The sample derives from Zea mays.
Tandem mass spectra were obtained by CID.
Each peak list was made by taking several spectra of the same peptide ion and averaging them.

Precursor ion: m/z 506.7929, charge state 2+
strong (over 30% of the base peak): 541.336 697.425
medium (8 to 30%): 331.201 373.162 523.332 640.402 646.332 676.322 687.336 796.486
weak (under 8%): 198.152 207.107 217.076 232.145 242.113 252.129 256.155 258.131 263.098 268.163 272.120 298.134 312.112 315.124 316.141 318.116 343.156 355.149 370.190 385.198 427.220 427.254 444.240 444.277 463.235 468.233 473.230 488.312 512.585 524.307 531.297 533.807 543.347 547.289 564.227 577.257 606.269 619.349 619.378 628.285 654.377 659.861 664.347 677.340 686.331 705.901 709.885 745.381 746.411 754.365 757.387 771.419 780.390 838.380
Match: DTVGVPLVGR
Match confidence: 99%
Lower-ranked matches: n/a
Modifications: none
Molecular formula: C44H77N13O14
Calculated monoisotopic mass: 1011.5713 Da
Matched intensity: 59%
Bonds covered: 6 of 9
Stretches of unproven order: D1-T2, V8-R10
Fragment assignments:
m/z 217.076: b2
m/z 256.155: VGV internal
m/z 298.134: b3-H2O
m/z 316.141: b3
m/z 331.201: y3
m/z 355.149: b4-H2O
m/z 373.162: b4
m/z 427.254: y4-NH3
m/z 444.277: y4
m/z 524.307: y5-NH3
m/z 541.336: y5
m/z 640.402: y6
m/z 664.347: b7-H2O
m/z 697.425: y7
m/z 796.486: y8